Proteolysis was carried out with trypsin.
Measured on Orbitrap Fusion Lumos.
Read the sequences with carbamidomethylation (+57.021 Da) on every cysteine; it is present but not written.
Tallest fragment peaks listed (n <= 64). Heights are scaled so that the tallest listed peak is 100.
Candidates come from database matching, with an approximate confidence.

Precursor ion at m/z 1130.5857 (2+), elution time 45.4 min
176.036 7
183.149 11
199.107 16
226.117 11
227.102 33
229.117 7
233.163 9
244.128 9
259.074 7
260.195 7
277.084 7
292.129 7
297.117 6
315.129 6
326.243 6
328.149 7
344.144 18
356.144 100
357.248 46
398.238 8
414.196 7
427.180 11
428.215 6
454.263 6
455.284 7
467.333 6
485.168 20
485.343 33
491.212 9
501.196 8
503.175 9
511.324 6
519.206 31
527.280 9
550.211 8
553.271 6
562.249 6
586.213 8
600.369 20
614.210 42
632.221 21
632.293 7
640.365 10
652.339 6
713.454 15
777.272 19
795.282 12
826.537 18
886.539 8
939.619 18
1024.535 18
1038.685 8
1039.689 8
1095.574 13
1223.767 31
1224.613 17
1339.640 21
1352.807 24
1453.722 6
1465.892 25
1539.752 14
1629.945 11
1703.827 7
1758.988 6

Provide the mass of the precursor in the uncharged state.
Subtract 1.00728 from the m/z and multiply the result by 2: 2259.157 Da.

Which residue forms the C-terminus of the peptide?
K, lysine.

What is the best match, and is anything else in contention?
1) [Formyl]-M[Oxidation]TPEEYLEGQVLLIDKPLK (prob. 85%)

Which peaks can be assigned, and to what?
internal PEE (356.144), y3 (357.248), b5-H2O (614.210), internal PE (227.102), y4 (485.343), internal PEEY (519.206), y11 (1223.767), y13 (1465.892), y12 (1352.807), b5 (632.221), y5 (600.369), b4-H2O (485.168), b6-H2O (777.272), y7 (826.537), y8 (939.619), internal TP (199.107), y6 (713.454), b6 (795.282), b4 (503.175), internal DK (244.128), y9 13C (1039.689), y9 (1038.685), internal GQVL (398.238), internal TPE (328.149), internal LLID (455.284), internal ID (229.117), b2-H2O (259.074), y2 (260.195), b2 (277.084), b1 (176.036), internal EGQV (414.196), internal PEEYL (632.293), y4-H2O (467.333), internal EGQ-H2O (297.117), internal VLL (326.243), internal LEGQ (428.215), internal EGQ (315.129), internal IDKP (454.263)